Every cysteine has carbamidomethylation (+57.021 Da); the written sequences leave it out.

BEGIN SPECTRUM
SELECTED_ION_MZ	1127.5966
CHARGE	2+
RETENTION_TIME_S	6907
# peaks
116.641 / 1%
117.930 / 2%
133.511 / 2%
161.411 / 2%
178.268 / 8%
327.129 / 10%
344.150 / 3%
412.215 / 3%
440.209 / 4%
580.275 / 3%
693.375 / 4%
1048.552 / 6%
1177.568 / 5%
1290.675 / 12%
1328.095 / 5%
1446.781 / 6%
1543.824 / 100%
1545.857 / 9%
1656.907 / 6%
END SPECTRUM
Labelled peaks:
1048.55  y10
1290.68  y12 +IE
1446.78  y14 +GV
1543.82  y15 +P
1656.91  y16 +L
580.28  b6-H2O
327.13  internal PND
Best candidate: IGTPNDLPGVIENGAQGIGLYR, 0.60

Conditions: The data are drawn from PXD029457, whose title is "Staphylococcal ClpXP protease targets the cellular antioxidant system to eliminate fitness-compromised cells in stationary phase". This one is from Staphylococcus aureus. Protein cleavage by trypsin. The measurements were made on Orbitrap Fusion Lumos.